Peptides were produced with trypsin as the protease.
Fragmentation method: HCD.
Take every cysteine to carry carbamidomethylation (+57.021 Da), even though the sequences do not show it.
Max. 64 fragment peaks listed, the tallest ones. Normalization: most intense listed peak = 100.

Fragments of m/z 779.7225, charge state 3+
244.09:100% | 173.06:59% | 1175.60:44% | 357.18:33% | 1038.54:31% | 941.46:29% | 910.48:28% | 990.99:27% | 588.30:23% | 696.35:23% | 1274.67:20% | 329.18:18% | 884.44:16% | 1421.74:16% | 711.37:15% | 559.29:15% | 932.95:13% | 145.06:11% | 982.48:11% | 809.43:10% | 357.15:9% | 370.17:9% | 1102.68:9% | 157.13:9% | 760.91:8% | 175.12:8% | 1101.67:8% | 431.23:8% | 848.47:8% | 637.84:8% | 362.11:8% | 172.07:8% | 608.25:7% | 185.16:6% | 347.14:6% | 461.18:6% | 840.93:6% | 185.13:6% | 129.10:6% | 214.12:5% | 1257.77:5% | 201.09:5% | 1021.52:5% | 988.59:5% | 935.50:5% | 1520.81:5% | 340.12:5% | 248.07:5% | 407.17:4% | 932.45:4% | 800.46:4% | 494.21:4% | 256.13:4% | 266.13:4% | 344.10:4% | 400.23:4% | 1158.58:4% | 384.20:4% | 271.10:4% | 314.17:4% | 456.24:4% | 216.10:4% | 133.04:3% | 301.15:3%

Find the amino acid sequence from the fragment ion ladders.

Precursor at m/z 779.7225 and 3+, hence neutral mass 2336.146 Da.

y series, read from the C-terminus, starting from water plus a proton (19.018):
y1 175.12: +156.10 = R
y 431.23: +256.11 = maybe Q + Q
y 559.29: +128.06 = Q
y 696.35: +137.06 = H
y 809.43: +113.08 = L/I
y 910.48: +101.05 = T
y 1038.54: +128.06 = Q
y 1175.60: +137.06 = H
y 1274.67: +99.07 = V
y 1421.74: +147.07 = F
y 1520.81: +99.07 = V
What remains between the final y ion and the whole peptide (MH+)? 816.34 = residues not identified by this step

b fragments, read from the N-terminus, starting with one proton (1.007):
b 173.06: +172.05 = a gap (could be D + G, in either order)
b 244.09: +71.03 = A
b 357.18: +113.09 = L/I
b 456.24: +99.06 = V

Between the cleavages of b 456.24 and y 1520.81, by the precursor mass: 361.11 = residues not identified by this step

These singly charged ions give only part of the sequence: [172.05]ALV[361.11]VFVHQTLHQ[256.11]R. Read L as L or I.

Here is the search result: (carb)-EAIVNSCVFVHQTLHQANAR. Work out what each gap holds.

172.05 Da is (carb)-E, whose residues add up to 172.048.
361.11 Da is NSC(cam), whose residues add up to 361.106.
256.11 Da is ANA, whose residues add up to 256.117.
The peptide's calculated mass is 2336.144 Da.

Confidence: confident, 99%
Assigned peaks: 175.12 is y_1+; 431.23 is y_4+; 559.29 is y_5+; 696.35 is y_6+; 809.43 is y_7+; 910.48 is y_8+; 1038.54 is y_9+; 1175.60 is y_10+; 588.30 is y_10++; 1274.67 is y_11+; 637.84 is y_11++; 1421.74 is y_12+; 711.37 is y_12++; 1520.81 is y_13+; 760.91 is y_13++; 840.93 is y_14++; 884.44 is y_15++; 941.46 is y_16++; 990.99 is y_17++; 173.06 is b_1+; 244.09 is b_2+; 357.18 is b_3+; 456.24 is b_4+; 1021.52 is y_9-NH3+; 1158.58 is y_10-NH3+; 932.45 is y_16-H2O++; 932.95 is y_16-NH3++; 982.48 is y_17-NH3++; 145.06 is a_1+; 216.10 is a_2+; 329.18 is a_3+; 157.13 is int(AI-CO); 185.13 is int(AI); 214.12 is int(VN); 248.07 is int(SC); 266.13 is int(HQ); 301.15 is int(VNS); 344.10 is int(NSC-H2O); 347.14 is int(SCV); 362.11 is int(NSC); 384.20 is int(FVH); 407.17 is int(CVF); 461.18 is int(VNSC); 494.21 is int(SCVF); 133.04 is imm. C(cam)